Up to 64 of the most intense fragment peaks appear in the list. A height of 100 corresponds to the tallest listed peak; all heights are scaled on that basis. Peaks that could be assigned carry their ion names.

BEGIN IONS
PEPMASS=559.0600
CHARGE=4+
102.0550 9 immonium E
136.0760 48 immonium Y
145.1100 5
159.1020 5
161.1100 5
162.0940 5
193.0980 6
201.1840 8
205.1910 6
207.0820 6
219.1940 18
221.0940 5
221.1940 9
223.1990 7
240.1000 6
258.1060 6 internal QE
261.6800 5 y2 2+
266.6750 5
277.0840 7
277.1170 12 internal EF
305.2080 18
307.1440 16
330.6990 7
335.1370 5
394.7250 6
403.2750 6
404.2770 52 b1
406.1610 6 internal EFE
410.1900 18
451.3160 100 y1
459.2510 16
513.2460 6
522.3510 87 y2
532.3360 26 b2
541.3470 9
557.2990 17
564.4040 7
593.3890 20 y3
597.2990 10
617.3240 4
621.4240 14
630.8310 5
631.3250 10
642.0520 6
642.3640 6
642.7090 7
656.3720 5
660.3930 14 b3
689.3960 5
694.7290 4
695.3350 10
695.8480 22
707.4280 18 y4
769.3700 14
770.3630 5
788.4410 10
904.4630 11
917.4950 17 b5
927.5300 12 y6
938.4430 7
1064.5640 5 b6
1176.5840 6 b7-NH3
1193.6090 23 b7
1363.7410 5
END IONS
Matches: {"(itraq8)-VQQQEFEIGYNAAK(itraq8)": "confident"}
Chemical formula: C86[13C]14H157N25[15N]2O30
Precursor mass error: +4.9 ppm
Bonds covered: 11 of 13
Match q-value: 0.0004
Organism: Phaeodactylum tricornutum
Measured neutral mass: 2232.211 Da
Residues whose order the peaks leave open: Q4-E5, G9-Y10

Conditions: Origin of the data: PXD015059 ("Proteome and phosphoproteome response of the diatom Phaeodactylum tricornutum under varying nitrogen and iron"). Sample origin: Phaeodactylum tricornutum. Sample conditions: material: cells. Protease used: trypsin. The peptides were measured on LTQ Orbitrap Velos.